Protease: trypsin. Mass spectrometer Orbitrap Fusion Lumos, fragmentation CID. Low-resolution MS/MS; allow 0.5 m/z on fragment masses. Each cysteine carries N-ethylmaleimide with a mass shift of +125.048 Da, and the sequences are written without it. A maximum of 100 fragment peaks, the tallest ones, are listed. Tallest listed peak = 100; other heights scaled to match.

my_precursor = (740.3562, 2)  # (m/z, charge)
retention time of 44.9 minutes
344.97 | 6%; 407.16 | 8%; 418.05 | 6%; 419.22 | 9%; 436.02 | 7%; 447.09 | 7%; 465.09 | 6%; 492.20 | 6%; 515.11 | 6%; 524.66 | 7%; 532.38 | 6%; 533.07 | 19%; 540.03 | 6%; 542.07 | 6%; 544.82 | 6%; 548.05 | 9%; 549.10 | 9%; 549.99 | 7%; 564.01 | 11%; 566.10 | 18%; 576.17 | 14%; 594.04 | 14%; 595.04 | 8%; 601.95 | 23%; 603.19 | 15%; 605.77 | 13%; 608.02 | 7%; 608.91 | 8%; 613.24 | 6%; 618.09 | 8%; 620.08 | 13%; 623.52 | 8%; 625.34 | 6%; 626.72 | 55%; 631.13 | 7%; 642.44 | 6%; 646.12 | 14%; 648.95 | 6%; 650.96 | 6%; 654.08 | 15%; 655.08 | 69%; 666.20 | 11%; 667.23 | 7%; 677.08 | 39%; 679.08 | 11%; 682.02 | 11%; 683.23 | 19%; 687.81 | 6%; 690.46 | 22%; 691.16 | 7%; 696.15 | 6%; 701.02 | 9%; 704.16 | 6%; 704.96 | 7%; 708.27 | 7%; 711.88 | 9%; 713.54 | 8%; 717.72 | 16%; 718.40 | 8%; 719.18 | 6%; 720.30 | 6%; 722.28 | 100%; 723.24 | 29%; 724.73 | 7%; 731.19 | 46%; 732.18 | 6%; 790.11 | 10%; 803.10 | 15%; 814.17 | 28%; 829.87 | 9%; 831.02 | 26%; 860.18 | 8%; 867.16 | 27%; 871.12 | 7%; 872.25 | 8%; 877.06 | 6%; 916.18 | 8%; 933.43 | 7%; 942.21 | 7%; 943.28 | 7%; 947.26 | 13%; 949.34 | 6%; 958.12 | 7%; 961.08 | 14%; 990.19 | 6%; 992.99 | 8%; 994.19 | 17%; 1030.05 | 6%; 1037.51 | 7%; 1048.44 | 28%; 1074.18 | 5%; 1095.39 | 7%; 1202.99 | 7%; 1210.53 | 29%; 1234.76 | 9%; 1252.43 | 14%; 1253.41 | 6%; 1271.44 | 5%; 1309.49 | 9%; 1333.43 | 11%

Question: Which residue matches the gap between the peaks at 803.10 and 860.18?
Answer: The interval measures 57.08 and matches glycine (G), residue mass 57.02.

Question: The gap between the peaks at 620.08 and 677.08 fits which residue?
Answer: A residue mass of 57.02, that of glycine (G), matches the observed gap of 57.00.

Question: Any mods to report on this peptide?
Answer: Modifications to report: none.

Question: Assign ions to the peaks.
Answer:
418.05 → y4-H2O
436.02 → y4
515.11 → y5-H2O
533.07 → y5
620.08 → y6
626.72 → y12(2+)
666.20 → b6
677.08 → y7
683.23 → y13(2+)
731.19 → prec-H2O(2+)
803.10 → b7
814.17 → y8
860.18 → b8
943.28 → y9-H2O
947.26 → b9
961.08 → y9
1048.44 → y10
1252.43 → y12
1253.41 → y12 M+1
1333.43 → b13

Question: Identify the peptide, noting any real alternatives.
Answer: NLGFSFHGSPASMK (confidence 99%)

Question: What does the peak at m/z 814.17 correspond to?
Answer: The peak at m/z 814.17 is assigned to y8, which represents the last 8 residues (HGSPASMK), charge 1+.

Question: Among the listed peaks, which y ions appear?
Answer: y4, y5, y6, y7, y8, y9, y10, y12 and y13.

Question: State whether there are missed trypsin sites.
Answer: No.